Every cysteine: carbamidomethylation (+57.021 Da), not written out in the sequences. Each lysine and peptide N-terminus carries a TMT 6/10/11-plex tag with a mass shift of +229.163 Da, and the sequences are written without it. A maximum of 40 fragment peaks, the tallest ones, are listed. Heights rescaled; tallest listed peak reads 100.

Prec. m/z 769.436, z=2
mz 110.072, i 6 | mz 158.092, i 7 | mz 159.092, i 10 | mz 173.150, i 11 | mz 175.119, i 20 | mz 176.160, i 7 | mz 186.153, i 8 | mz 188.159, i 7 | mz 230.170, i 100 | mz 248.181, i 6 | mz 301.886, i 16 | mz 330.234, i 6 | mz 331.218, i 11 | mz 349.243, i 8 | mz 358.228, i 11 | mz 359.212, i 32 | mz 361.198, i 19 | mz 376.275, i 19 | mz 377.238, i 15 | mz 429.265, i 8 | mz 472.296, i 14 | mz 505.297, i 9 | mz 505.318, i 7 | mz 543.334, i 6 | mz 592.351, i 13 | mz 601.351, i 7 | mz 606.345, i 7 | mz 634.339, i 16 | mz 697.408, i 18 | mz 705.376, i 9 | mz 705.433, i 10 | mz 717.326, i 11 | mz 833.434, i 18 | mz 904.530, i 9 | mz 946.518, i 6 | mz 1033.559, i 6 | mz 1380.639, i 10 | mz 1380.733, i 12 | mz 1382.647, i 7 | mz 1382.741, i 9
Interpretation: FQEAQLSEK
Chance of being right: 99%
Close rivals: n/a
Modifications: only the fixed ones | Formula: C63[13C]8H114N14[15N]2O21 | Share of listed intensity explained: 48% | Cleavages seen: 8 of 8 | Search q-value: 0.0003 | From protein: Nuclear pore complex protein Nup155 (Nup155, Q99P88) | Position in protein: 767-775 | Observed mass: 1536.857 Da | Stretches of unproven order: none
Interpreted peaks: 376.28 (y(1) +K) | 505.32 (y(2) +E) | 592.35 (y(3) +S) | 705.43 (y(4) +L) | 904.53 (y(6) +AQ) | 377.24 (b(1) +F) | 505.30 (b(2) +Q) | 634.34 (b(3) +E) | 705.38 (b(4) +A) | 833.43 (b(5) +Q) | 946.52 (b(6) +L) | 1033.56 (b(7) +S) | 349.24 (a(1)) | 606.35 (a(3)) | 230.17 (intact tag)

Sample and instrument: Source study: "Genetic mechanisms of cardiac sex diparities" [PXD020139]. The sample derives from Mus musculus. Hearts lysed with or without subcellular fractionation, reduced (TCEP), alkylated (CAM), methanol/chloroform precipitated, trypsin digested, TMT 10-plex labelled (adult) or label-free (e9.5), StageTip or high-pH reversed-phase fractionated into 10 fractions, LC-MS/MS on Q Exactive HF. The sample: material: heart; mixed conditions: sexes and strains or genotypes in one TMT set; fraction: 3. The digestion used trypsin. These are HCD spectra acquired on Q Exactive HF.